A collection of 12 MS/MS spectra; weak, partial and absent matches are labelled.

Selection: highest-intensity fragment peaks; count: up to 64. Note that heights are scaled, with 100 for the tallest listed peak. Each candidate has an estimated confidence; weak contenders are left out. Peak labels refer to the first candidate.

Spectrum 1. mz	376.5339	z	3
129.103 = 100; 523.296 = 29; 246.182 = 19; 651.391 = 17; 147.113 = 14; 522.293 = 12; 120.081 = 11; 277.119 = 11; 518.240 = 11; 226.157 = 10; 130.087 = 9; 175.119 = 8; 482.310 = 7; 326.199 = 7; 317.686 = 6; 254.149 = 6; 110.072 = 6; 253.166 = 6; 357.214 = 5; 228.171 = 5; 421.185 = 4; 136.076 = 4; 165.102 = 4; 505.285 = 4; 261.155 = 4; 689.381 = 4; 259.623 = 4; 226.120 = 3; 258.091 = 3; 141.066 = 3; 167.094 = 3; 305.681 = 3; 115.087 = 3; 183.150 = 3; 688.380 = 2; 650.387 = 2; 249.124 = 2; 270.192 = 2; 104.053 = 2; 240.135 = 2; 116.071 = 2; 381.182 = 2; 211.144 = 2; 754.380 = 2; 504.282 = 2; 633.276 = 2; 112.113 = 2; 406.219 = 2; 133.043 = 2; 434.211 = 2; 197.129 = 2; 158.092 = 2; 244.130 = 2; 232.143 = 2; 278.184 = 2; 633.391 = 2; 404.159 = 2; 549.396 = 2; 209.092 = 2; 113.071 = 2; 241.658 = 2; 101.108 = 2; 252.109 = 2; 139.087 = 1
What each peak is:
y_1: 147.113
y_2: 261.155
y_3: 421.185
y_4: 518.240
y_4(2+): 259.623
y_6(2+): 381.182
b_2: 141.066
b_3: 254.149
b_6(2+): 305.681
y_1-H2O: 129.103
y_1-NH3: 130.087
y_2-NH3: 244.130
y_3-NH3: 404.159
a_2: 113.071
a_3: 226.157
immonium K: 101.108
immonium C(cam): 133.043
Interpretation: GT[Dehydrated]LIKDPC[Carbamidomethyl]NK (0.85); else another sequence or form (0.15)
Bond coverage: 7 of 9

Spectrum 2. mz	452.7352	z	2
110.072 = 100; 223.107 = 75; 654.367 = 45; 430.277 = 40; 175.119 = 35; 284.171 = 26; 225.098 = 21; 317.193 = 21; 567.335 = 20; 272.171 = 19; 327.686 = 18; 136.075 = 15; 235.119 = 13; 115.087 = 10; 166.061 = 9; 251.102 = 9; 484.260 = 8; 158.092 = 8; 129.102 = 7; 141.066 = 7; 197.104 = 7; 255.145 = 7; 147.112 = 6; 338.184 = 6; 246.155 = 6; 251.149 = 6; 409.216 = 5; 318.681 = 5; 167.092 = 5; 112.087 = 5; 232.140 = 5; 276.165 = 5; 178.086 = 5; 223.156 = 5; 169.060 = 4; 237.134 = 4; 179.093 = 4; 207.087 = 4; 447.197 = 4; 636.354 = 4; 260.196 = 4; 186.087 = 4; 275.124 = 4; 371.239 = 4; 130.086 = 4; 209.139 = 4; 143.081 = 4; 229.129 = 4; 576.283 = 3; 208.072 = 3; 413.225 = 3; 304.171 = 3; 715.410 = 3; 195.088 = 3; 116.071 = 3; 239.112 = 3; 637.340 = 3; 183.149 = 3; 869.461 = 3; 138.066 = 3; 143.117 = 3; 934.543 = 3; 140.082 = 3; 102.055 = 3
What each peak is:
y_1: 175.119
y_2: 246.155
y_3: 317.193
y_4: 430.277
y_5: 567.335
y_5(2+): 284.171
y_6: 654.367
y_6(2+): 327.686
y_7(2+): 409.216
b_2: 251.102
y_1-NH3: 158.092
y_2-NH3: 229.129
y_6-H2O: 636.354
y_6-NH3: 637.340
y_6-H2O(2+): 318.681
a_2: 223.107
int. AA-CO: 115.087
int. AA: 143.081
int. SH-CO: 197.104
int. SH-H2O: 207.087
int. HL-CO: 223.156
int. SH: 225.098
int. HL: 251.149
int. SHL: 338.184
immonium H: 110.072
immonium R-NH3: 112.087
immonium Y: 136.075
Interpretation: SYSHLAAR (0.99)
Bond coverage: 7 of 7

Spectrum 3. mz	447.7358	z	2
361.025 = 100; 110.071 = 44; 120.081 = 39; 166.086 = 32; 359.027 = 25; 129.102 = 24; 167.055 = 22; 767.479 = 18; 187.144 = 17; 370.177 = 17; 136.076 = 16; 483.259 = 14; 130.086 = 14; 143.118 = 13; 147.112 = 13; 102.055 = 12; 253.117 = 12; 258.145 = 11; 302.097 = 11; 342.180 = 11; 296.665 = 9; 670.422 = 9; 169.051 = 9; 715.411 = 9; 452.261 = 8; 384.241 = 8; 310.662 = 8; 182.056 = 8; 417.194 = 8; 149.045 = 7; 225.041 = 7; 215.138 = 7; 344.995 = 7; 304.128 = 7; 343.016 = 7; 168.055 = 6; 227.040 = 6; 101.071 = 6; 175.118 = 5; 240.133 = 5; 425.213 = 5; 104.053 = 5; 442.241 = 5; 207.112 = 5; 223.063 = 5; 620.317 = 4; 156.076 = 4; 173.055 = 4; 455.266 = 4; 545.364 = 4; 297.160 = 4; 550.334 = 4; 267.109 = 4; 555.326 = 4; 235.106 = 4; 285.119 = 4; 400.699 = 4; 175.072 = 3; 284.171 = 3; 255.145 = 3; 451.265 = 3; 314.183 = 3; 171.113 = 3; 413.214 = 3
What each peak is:
y_1: 166.086
y_2: 253.117
b_3: 314.183
b_4: 442.241
b_5: 555.326
y_2-H2O: 235.106
b_3-NH3: 297.160
b_4-NH3: 425.213
immonium Q: 101.071
immonium F: 120.081
Interpretation: KGQQLSSF (0.85); else another sequence or form (0.15)
Bond coverage: 5 of 7

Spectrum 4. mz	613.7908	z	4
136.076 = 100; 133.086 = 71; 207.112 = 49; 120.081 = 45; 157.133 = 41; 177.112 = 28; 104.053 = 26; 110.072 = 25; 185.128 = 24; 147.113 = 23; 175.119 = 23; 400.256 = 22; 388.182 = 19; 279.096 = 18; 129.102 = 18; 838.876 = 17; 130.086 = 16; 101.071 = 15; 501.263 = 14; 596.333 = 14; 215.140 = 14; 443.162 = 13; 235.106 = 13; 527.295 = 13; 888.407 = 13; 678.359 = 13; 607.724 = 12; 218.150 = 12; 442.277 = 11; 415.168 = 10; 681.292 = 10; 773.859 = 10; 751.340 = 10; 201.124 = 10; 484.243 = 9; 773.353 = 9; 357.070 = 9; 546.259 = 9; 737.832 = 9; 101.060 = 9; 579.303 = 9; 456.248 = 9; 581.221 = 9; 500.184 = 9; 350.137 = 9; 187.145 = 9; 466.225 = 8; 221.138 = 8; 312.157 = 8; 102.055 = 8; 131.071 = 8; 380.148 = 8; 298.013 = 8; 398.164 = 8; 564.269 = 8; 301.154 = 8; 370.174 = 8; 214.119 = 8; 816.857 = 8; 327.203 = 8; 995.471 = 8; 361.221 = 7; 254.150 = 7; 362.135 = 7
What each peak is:
y_1: 147.113
y_4: 400.256
y_13(2+): 681.292
y_14(2+): 737.832
y_15(2+): 773.353
y_16(2+): 838.876
y_17(2+): 888.407
y_19(2+): 995.471
b_2: 185.128
b_5: 564.269
y_1-H2O: 129.102
y_1-NH3: 130.086
b_5-H2O: 546.259
a_2: 157.133
int. PGV: 254.150
int. AYD: 350.137
int. YDT-H2O: 362.135
int. NTPG: 370.174
int. YDT: 380.148
immonium M: 104.053
immonium F: 120.081
immonium Y: 136.076
y_15(2+) 13C: 773.859
Interpretation: IAYDTLVMALGSTSNDFNTPGVK, carrying a calcium ion in place of two protons (+37.947 Da) at an undetermined site (0.40); else another sequence or form (0.60)

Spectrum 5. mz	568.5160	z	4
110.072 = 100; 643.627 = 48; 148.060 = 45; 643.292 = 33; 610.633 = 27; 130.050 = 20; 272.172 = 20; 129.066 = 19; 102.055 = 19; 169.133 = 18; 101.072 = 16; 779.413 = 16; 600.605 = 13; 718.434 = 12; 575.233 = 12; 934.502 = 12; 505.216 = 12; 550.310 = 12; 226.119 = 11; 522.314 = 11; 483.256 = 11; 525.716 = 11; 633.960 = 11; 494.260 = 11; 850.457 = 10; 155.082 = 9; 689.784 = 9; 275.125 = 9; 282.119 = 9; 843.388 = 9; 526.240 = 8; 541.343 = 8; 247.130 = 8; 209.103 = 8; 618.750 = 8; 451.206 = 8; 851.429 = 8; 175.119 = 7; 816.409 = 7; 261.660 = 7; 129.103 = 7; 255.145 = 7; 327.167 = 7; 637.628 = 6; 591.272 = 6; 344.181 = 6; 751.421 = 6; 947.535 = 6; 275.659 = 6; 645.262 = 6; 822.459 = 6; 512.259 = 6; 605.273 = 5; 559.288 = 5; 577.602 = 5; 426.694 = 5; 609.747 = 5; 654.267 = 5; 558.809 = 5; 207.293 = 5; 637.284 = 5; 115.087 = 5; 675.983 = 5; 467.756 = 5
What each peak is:
y_1: 148.060
y_2: 247.130
y_3: 344.181
b_2: 129.066
b_6: 451.206
b_12(2+): 575.233
b_13(2+): 618.750
b_14(2+): 654.267
b_15(2+): 689.784
b_19(3+): 600.605
b_20(3+): 643.292
y_1-H2O: 130.050
y_7-NH3: 779.413
b_8-H3PO4: 605.273
b_10-H3PO4: 843.388
b_12-H3PO4(2+): 526.240
b_13-H2O(2+): 609.747
b_14-H2O(2+): 645.262
a_2: 101.072
int. HA: 209.103
int. PQ: 226.119
int. HH: 275.125
int. SAAP: 327.167
int. PARPQ: 550.310
immonium E: 102.055
immonium H: 110.072
b_20(3+) 13C: 643.627
Interpretation: GAAGGHT[Phospho]ATHHASAAPARPQPVE (0.55); else GAAGGHTAT[Phospho]HHASAAPARPQPVE (0.40)
Localization is not certain.

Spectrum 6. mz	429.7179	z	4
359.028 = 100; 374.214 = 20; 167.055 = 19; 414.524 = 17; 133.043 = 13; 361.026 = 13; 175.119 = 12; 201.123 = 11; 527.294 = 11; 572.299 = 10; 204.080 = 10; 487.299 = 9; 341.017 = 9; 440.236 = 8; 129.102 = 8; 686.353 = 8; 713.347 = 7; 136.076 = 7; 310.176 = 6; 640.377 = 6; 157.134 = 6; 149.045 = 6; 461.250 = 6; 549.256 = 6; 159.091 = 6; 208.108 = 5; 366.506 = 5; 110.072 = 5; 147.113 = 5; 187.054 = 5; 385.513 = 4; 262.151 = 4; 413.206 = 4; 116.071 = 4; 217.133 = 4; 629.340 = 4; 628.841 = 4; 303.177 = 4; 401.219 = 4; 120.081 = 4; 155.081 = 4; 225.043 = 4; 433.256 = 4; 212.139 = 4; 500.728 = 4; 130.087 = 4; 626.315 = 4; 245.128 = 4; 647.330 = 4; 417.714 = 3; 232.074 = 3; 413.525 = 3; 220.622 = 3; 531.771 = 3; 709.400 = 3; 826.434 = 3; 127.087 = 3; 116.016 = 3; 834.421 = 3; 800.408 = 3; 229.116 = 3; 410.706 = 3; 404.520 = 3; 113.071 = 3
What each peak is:
y_1: 147.113
y_2: 310.176
y_9(2+): 572.299
y_10(2+): 628.841
y_11(2+): 686.353
b_2: 232.074
y_1-H2O: 129.102
y_1-NH3: 130.087
a_1: 133.043
a_2: 204.080
immonium H: 110.072
immonium Y: 136.076
y_10(2+) 13C: 629.340
Interpretation: C[Carbamidomethyl]ALDISGRPH[Carbamidomethyl]LEYK (0.30); else another sequence or form (0.70)

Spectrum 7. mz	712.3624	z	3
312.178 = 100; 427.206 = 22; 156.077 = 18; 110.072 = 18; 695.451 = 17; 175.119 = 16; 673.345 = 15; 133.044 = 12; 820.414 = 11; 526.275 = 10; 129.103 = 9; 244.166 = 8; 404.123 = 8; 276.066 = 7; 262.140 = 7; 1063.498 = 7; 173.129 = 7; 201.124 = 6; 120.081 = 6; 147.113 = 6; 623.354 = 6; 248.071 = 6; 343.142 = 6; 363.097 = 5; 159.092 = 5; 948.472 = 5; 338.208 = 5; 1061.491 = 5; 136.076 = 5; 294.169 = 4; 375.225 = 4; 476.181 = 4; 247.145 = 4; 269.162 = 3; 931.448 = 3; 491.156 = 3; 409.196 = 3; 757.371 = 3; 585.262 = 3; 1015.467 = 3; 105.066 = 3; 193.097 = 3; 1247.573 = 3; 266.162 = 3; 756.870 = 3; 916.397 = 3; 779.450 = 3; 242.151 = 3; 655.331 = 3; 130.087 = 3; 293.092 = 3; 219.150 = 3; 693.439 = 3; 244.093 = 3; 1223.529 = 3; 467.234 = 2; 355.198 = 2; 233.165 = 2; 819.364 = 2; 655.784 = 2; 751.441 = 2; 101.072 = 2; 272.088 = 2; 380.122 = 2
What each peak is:
y_1: 156.077
y_2: 269.162
y_6: 623.354
y_6(2+): 312.178
y_7: 751.441
b_5: 585.262
b_7: 819.364
b_9: 1061.491
b_10: 1247.573
b_12(2+): 756.870
int. PASV: 355.198
immonium H: 110.072
immonium F: 120.081
immonium W: 159.092
b_12(2+) 13C: 757.371
Interpretation: RTPDDSFLEWHKPASVLH (0.90)
Bond coverage: 8 of 17

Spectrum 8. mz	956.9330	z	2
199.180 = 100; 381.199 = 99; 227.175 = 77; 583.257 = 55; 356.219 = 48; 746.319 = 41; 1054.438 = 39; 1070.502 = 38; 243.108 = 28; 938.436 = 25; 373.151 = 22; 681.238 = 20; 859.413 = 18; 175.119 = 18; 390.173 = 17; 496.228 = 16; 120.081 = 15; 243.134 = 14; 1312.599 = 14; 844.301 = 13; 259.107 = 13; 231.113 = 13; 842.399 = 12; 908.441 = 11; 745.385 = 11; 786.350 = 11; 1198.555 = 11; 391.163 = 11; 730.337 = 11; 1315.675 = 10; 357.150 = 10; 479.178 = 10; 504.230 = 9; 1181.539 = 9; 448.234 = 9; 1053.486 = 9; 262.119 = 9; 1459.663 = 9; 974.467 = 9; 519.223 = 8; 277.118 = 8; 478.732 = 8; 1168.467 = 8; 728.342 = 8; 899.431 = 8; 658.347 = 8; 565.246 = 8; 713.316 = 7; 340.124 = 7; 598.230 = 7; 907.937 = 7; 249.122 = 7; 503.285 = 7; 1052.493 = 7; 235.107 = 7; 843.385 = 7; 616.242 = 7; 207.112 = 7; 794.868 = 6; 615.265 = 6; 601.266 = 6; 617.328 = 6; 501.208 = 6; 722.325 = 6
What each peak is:
y_1: 175.119
y_3: 479.178
y_5: 681.238
y_6: 844.301
y_8: 1054.438
y_9: 1168.467
b_2: 227.175
b_3: 356.219
b_4: 503.285
b_5: 617.328
b_6: 745.385
y_3-H3PO4: 381.199
y_4-H3PO4: 496.228
y_5-H3PO4: 583.257
y_6-H3PO4: 746.319
y_7-H3PO4: 859.413
y_8-H3PO4(2+): 478.732
y_9-H3PO4: 1070.502
y_10-H3PO4: 1198.555
y_11-H3PO4: 1312.599
y_12-H3PO4: 1459.663
y_12-H3PO4(2+): 730.337
y_13-H3PO4(2+): 794.868
b_7-NH3: 842.399
a_2: 199.180
prec-H3PO4(2+): 907.937
int. NQ: 243.108
int. IE: 243.134
int. EF-CO: 249.122
int. EF-H2O: 259.107
int. FN: 262.119
int. EF: 277.118
int. SDH: 340.124
int. NQN: 357.150
int. EFN-H2O: 373.151
int. EFN: 391.163
int. EFNQ: 519.223
immonium F: 120.081
prec-H3PO4(2+) 13C: 908.441
Interpretation: IIEFNQNPLYSDHS[Phospho]R (0.95)
Bond coverage: 10 of 14

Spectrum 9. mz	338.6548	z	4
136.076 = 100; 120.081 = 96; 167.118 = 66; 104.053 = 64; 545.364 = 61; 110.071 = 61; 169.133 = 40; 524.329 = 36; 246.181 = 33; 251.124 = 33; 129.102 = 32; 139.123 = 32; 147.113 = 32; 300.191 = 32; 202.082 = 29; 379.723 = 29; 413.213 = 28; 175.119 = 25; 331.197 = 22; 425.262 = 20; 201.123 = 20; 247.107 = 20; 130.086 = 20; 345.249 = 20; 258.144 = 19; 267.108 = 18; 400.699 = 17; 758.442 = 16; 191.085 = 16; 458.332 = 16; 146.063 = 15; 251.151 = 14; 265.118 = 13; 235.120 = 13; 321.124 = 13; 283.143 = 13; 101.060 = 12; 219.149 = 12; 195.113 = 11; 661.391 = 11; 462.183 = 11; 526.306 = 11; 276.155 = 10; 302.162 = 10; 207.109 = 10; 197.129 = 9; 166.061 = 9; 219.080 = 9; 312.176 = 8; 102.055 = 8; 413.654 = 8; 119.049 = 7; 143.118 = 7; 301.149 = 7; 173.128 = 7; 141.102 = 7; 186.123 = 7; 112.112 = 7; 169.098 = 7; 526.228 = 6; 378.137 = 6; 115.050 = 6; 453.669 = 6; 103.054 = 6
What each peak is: none
Interpretation: unknown

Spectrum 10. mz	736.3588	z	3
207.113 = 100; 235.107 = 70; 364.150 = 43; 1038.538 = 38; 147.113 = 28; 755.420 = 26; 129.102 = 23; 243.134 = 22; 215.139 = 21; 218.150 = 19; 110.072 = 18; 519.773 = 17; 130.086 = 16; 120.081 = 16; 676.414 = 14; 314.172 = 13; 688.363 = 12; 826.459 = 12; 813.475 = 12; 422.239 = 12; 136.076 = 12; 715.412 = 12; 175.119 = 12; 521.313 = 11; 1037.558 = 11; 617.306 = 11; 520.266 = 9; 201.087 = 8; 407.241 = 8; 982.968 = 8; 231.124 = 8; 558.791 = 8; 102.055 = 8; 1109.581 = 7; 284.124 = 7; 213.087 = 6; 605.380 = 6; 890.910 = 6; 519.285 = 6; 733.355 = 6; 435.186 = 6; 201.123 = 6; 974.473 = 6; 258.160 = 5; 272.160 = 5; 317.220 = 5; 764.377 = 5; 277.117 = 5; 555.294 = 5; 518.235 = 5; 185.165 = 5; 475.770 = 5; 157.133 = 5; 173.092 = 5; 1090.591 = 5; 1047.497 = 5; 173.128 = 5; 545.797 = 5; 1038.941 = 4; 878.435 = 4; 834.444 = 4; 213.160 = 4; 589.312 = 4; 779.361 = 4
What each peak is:
y_1: 175.119
y_5: 605.380
y_6: 676.414
y_7: 813.475
y_7(2+): 407.241
y_8(2+): 475.770
y_12(2+): 733.355
y_15(2+): 890.910
y_17(2+): 982.968
y_18(2+): 1047.497
b_2: 243.134
b_3: 314.172
y_17-NH3(2+): 974.473
a_2: 215.139
immonium E: 102.055
immonium H: 110.072
immonium F: 120.081
Interpretation: IEALAEDFSDKHHALFLGR with a potassium ion in place of a proton (+37.956 Da); the site is not settled (0.90)

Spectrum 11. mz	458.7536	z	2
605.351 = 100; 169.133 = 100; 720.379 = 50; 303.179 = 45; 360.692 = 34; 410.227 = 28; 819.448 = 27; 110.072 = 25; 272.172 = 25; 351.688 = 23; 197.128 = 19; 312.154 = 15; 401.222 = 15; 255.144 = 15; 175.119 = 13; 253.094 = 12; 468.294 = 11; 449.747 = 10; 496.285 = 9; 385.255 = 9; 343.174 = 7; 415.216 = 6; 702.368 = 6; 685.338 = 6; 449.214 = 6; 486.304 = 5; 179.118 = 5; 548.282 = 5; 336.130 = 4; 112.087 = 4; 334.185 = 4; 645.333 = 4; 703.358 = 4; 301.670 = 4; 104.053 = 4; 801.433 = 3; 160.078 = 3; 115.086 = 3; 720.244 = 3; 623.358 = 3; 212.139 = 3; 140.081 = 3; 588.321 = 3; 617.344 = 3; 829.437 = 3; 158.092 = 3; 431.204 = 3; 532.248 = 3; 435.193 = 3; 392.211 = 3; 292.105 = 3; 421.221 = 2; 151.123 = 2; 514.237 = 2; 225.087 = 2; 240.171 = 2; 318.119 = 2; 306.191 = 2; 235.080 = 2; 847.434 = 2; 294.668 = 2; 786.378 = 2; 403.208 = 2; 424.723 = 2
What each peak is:
y_1: 175.119
y_2: 272.172
y_3: 385.255
y_6: 819.448
y_6(2+): 410.227
b_4: 532.248
b_5: 645.333
y_1-NH3: 158.092
y_2-NH3: 255.144
y_6-H2O: 801.433
y_6-H2O(2+): 401.222
b_4-H2O: 514.237
a_5: 617.344
prec-H2O(2+): 449.747
int. DRYL: 548.282
immonium R-NH3: 112.087
Interpretation: PDRYLPR (0.60); else PVRYEPR (0.05); else another sequence or form (0.35)
Different peptides fit this precursor.

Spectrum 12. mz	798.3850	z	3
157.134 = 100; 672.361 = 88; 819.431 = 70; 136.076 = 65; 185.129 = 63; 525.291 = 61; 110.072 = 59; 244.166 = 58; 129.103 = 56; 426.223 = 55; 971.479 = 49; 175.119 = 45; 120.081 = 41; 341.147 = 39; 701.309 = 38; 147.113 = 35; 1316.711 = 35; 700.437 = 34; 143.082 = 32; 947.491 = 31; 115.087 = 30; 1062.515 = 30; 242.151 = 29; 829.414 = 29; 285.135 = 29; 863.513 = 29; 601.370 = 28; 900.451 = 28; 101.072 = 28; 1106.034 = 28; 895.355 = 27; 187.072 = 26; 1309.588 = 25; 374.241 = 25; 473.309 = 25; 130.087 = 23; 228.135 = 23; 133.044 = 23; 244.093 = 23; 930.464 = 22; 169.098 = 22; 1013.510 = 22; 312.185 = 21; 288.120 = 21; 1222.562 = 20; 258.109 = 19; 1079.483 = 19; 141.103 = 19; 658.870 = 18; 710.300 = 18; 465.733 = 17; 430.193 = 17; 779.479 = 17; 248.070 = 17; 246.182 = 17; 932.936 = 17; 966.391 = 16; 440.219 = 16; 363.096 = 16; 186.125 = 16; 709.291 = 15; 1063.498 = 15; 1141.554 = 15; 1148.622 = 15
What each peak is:
y_1: 175.119
y_3: 426.223
y_4: 525.291
y_5: 672.361
y_6: 819.431
y_7: 947.491
y_8: 1062.515
y_9: 1222.562
y_10: 1309.588
y_15(2+): 932.936
b_2: 143.082
b_5: 430.193
b_8: 829.414
b_9: 900.451
b_10: 971.479
y_7-NH3: 930.464
y_7-NH3(2+): 465.733
b_4-H2O: 341.147
a_2: 115.087
int. AL-CO: 157.134
int. AL: 185.129
int. DA: 187.072
int. DQ: 244.093
int. SC[Carbamidomethyl]: 248.070
int. DAA: 258.109
int. ASE: 288.120
int. SC[Carbamidomethyl]D: 363.096
immonium Q: 101.072
immonium H: 110.072
immonium F: 120.081
immonium C(cam): 133.044
Interpretation: AASEAVK[Carbamidomethyl]DAALSC[Carbamidomethyl]DQFFVNHR (0.65); else AASEAVKD[Carbamidomethyl]AALSC[Carbamidomethyl]DQFFVNHR (0.10); else another sequence or form (0.25)
Localization is not certain.

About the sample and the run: The digest was prepared with trypsin. Fragmentation was carried out by HCD, with Q Exactive HF as the instrument.